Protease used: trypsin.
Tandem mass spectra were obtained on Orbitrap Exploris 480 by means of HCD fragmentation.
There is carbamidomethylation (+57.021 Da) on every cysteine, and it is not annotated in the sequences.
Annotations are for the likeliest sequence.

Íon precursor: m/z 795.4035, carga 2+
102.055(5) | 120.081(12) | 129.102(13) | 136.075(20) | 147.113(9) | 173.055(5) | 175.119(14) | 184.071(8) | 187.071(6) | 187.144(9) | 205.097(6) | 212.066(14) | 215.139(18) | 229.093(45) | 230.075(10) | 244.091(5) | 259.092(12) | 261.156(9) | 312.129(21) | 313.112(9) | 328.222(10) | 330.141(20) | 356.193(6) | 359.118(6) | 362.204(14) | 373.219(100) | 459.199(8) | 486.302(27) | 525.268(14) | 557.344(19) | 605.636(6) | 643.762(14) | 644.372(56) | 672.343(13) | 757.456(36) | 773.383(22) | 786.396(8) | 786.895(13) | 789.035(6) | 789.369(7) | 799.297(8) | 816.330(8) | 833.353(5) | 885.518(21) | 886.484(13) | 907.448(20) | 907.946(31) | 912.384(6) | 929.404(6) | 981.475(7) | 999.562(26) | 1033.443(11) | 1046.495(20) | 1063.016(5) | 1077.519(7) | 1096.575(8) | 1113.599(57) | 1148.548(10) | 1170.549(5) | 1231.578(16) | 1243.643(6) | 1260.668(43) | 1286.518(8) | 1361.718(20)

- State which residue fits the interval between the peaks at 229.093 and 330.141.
  The gap is 101.048, which matches threonine (T), residue mass 101.048.

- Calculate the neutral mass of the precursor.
  1588.792 Da, i.e. (m/z − 1.00728) × 2.

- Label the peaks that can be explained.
  y_1 175.119 | y_3 373.219 | y_4 486.302 | y_5 557.344 | y_6 644.372 | y_7 757.456 | y_8 885.518 | y_9 999.562 | y_10 1113.599 | y_11 1260.668 | y_12 1361.718 | b_2 229.093 | b_3 330.141 | b_7 833.353 | y_3-NH3 356.193 | y_10-NH3 1096.575 | y_11-NH3 1243.643 | b_2-NH3 212.066 | b_3-H2O 312.129 | b_3-NH3 313.112 | b_4-H2O 459.199 | b_7-NH3 816.330 | b_8-NH3 929.404 | precursor-H2O 2+ 786.396 | precursor-NH3 2+ 786.895 | Imm-F 120.081

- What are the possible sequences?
  1) NNTFNNQLSALPTR [confident]
Apparently also in the isolation window: DGGEGQCLTFYTNK/2 at m/z 795.35, with y_1 147.113 | b_2 173.055 | b_3 230.075 | y_2 261.156 | b_4 359.118 | y_3 362.204 | y_4 525.268 | y_6 773.383 | y_8 1046.495 | y_10 1231.578